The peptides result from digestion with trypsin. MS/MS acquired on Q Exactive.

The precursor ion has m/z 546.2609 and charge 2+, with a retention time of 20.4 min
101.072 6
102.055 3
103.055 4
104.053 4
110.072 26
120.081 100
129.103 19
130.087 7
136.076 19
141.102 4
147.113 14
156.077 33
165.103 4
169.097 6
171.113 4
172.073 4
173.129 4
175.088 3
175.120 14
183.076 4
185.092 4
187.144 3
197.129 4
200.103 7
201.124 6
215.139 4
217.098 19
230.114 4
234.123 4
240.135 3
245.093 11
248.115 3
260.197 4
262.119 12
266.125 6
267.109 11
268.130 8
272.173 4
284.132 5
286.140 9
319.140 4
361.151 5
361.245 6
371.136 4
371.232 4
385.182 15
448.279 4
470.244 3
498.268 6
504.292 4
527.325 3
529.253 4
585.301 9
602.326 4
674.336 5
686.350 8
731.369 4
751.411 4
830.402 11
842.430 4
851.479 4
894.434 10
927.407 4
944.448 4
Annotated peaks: 101.072 (imm(Q)) | 110.072 (imm(H)) | 120.081 (imm(F)) | 156.077 (y1) | 172.073 (NG internal) | 173.129 (SL-CO internal) | 187.144 (LT-CO internal) | 197.129 (LT-H2O internal) | 201.124 (SL internal) | 215.139 (LT internal) | 230.114 (TQ internal) | 234.123 (a2) | 245.093 (b2-NH3) | 262.119 (b2) | 266.125 (y2-H2O) | 267.109 (y2-NH3) | 284.132 (y2) | 319.140 (b3) | 385.182 (y3) | 498.268 (y4) | 585.301 (y5) | 686.350 (y6) | 830.402 (y8) | 927.407 (y9-NH3) | 944.448 (y9)
Proposed peptide: FNGSTSLTQH [99%]
Modified residues: none
Chemical formula: C46H70N14O17
Explained intensity: 55%
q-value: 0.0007
Precursor neutral mass: 1090.507 Da
Termini: one end was not made by the enzyme
Order not fixed by the main ion series: none